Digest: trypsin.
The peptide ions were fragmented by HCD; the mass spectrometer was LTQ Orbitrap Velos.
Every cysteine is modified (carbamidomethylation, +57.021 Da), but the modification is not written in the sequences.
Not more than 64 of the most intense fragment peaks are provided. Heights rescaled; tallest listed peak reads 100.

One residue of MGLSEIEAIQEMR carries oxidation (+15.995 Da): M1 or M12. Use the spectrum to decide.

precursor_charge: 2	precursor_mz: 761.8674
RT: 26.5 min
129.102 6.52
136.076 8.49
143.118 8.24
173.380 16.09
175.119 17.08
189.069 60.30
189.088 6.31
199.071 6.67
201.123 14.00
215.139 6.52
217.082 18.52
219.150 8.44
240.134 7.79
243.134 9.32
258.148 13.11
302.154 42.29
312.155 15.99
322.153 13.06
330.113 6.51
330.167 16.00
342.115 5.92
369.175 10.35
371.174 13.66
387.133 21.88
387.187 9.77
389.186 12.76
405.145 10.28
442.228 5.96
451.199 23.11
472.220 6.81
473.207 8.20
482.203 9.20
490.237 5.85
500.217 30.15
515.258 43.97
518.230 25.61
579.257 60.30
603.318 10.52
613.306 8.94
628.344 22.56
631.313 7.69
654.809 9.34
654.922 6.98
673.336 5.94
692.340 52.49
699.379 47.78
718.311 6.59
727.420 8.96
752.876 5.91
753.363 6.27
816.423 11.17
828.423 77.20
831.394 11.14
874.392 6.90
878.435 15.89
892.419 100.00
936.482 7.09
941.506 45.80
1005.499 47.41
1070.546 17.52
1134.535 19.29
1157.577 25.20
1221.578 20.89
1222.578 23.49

There is a fit between b2 at 189.069, y4 at 579.257 and y7 at 892.419 and M12, and none between b2 at 189.069, y4 at 579.257 and y7 at 892.419 and M1. The site is M12: MGLSEIEAIQEM(+15.99)R.

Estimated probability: 99%
Fragment annotation: y1 (175.119); y2 (322.153); y3 (451.199); y4 (579.257); y5 (692.340); y7 (892.419); y8 (1005.499); y9 (1134.535); y10 (1221.578); b2 (189.069); b3 (302.154); b4 (389.186); b5 (518.230); b6 (631.313); b8 (831.394); y4-CH4SO (515.258); y5-CH4SO (628.344); y6-CH4SO (699.379); y7-CH4SO (828.423); y8-CH4SO (941.506); y9-CH4SO (1070.546); y10-CH4SO (1157.577); b4-H2O (371.174); b5-H2O (500.217); b6-H2O (613.306); a6 (603.318); SE-CO internal (189.088); SE-H2O internal (199.071); LS internal (201.123); EI-CO internal (215.139); SE internal (217.082); EI internal (243.134); LSE-H2O internal (312.155); LSE internal (330.167); QEM(+15.99)-H2O internal (387.133); GLSE internal (387.187); QEM(+15.99) internal (405.145); EAIQ internal (442.228); y10 M+1 (1222.578)